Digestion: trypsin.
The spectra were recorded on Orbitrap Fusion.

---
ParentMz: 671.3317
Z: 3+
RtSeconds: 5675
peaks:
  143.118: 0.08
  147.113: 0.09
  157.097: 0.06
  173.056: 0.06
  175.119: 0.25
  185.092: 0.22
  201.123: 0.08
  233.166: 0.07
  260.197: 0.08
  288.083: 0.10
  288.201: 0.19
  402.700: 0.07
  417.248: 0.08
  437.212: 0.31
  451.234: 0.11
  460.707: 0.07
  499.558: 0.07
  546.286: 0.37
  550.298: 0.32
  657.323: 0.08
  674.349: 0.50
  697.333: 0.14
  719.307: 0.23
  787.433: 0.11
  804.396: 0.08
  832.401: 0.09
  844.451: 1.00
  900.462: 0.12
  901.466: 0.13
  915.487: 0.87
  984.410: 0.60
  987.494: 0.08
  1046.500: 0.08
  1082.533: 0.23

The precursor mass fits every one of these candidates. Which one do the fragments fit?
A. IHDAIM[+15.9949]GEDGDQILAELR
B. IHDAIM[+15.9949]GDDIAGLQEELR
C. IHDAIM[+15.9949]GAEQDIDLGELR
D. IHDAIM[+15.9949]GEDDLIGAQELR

Final answer: B, IHDAIM[+15.9949]GDDIAGLQEELR. b and y ion matches: 6 for A, 12 for B, 6 for C and 6 for D.

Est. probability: 99%
Explained peaks: 175.119 (y1 +R); 288.201 (y2 +L); 417.248 (y3 +E); 546.286 (y4 +E); 674.349 (y5 +Q); 787.433 (y6 +L); 844.451 (y7 +G); 915.487 (y8 +A); 437.212 (b4); 550.298 (b5 +I); 697.333 (b6 +M[+15.9949]); 984.410 (b9 +GDD); 657.323 (y5-17); 173.056 (internal-GD); 288.083 (internal-GDD)